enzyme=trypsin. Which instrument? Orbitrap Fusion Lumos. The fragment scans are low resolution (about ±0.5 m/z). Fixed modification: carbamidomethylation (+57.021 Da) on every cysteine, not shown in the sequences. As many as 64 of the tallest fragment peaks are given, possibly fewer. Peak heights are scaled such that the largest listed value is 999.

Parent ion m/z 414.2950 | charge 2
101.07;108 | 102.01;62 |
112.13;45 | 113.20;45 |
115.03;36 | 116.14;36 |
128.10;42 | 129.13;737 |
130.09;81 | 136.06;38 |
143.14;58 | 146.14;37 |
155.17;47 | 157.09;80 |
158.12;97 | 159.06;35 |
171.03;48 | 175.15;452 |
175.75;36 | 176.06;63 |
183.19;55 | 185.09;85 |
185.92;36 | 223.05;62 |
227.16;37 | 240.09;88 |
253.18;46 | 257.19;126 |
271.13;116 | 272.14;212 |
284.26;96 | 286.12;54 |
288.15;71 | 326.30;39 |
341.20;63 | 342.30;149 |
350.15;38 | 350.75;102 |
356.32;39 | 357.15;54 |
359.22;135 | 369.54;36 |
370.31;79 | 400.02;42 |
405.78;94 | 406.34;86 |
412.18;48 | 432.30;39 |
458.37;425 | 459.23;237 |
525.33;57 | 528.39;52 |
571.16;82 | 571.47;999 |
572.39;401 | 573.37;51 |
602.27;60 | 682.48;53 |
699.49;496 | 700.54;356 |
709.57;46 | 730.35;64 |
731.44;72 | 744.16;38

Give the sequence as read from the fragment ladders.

For the precursor at m/z 414.2950 in charge state 2+, the neutral mass is 826.575 Da.

y ions, from the C-terminus, starting at water plus a proton (19.018):
y1 175.15: +156.13 = R
y2 288.15: +113.00 = L/I
y3 359.22: +71.07 = A
y4 458.37: +99.15 = V
y5 571.47: +113.10 = L/I
y6 699.49: +128.02 = K/Q
Whole peptide (MH+) minus the last y ion: 128.09 = K/Q

The b series goes from the N-terminus, and its starting value is a proton (1.007):
b2 257.19: +256.18 = a mass that would fit K/Q + K/Q
b3 370.31: +113.12 = L/I

With a calculated mass of 826.575 Da, KKLVALR is the matched peptide. Telling L from I or K from Q takes more than these masses.

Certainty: confident, 99%
Fragment matches:
175.15,y1
288.15,y2
359.22,y3
458.37,y4
571.47,y5
699.49,y6
350.75,y6++
257.19,b2
370.31,b3
157.09,y1-H2O
158.12,y1-NH3
341.20,y3-H2O
682.48,y6-NH3
240.09,b2-NH3
101.07,a1
342.30,a3
271.13,y2-NH3 or b5++
572.39,y5 M+1